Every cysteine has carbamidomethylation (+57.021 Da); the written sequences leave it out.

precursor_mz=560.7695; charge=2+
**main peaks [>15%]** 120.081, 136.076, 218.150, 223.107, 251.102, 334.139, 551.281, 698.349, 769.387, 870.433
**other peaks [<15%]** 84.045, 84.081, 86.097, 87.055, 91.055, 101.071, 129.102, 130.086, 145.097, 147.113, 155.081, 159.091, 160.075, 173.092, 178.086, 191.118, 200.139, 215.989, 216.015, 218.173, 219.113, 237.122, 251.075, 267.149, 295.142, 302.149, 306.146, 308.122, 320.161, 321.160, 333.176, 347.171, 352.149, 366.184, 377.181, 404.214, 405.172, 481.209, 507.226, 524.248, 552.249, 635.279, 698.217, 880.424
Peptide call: SYTAFFADAK
Confidence: secure
PTMs: none | Calculated monoisotopic mass: 1119.5237 Da | Mass error: +0.7 ppm | Matched intensity: 86% | Bond coverage: 8 of 9 | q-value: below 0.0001 | From protein: Mid-cell-anchored protein Z (mapZ, A0AAX1JZV0) | Residues: 255-264
Fragment ions:
y1+: 147.113
y2+: 218.150
y3+: 333.176
y4+: 404.214
y5+: 551.281
y6+: 698.349
y7+: 769.387
y8+: 870.433
b2+: 251.102
b3+: 352.149
y1-H2O+: 129.102
y1-NH3+: 130.086
y2-H2O+: 200.139
b3-H2O+: 334.139
b4-H2O+: 405.172
a2+: 223.107
int TA-CO: 145.097
int TA-H2O: 155.081
int TA: 173.092
int AF-CO: 191.118
int AF: 219.113
int FF-CO: 267.149
int FF: 295.142
int TAF-H2O: 302.149
int TAF: 320.161
int AFF: 366.184
int FFAD: 481.209
immonium K-NH3: 84.081
immonium F: 120.081
immonium Y: 136.076

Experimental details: Sample from Streptococcus mutans serotype C. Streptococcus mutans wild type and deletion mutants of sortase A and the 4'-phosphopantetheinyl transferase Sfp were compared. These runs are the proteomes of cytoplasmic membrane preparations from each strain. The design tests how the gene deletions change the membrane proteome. Protein cleavage by trypsin. The instrument in this experiment was Q Exactive HF.